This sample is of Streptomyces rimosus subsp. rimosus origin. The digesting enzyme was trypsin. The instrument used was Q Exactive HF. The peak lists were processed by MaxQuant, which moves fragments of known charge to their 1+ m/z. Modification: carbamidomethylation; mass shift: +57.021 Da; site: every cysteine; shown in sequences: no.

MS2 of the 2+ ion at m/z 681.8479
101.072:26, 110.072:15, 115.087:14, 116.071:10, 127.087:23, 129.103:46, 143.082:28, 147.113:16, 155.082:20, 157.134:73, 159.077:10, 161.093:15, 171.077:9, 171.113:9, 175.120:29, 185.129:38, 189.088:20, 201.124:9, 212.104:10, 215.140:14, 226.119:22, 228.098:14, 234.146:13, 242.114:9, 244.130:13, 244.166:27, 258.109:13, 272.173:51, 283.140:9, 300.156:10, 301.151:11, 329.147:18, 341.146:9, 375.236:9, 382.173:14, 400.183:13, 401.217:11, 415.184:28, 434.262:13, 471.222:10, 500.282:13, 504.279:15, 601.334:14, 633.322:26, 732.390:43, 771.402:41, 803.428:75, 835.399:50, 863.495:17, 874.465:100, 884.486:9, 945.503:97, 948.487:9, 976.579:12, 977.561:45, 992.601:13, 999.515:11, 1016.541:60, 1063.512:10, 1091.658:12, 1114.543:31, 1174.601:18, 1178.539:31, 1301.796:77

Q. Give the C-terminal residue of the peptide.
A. Arginine, written R.

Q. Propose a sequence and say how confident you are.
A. STGTAAAAVEESLR (near certain)

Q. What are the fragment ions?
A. 161.093 = a(2); 171.077 = b(2)-H2O; 175.120 = y(1); 189.088 = b(2); 226.119 = internal TAA-H2O; 228.098 = b(3)-H2O; 244.130 = internal TAA; 300.156 = internal AVE; 301.151 = internal GTAA; 329.147 = b(4)-H2O; 375.236 = y(3); 400.183 = b(5)-H2O; 471.222 = b(6)-H2O; 504.279 = y(4); 633.322 = y(5); 732.390 = y(6); 803.428 = y(7); 874.465 = y(8); 945.503 = y(9); 999.515 = y(10)-NH3; 1016.541 = y(10); 1174.601 = y(12)

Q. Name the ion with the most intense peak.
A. The ion y(8) gives the peak at m/z 874.465; it corresponds to the last 8 residues (AAVEESLR), charge 1+.

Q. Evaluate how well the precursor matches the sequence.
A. By calculation the m/z is 681.8466, which means an error of +1.9 ppm.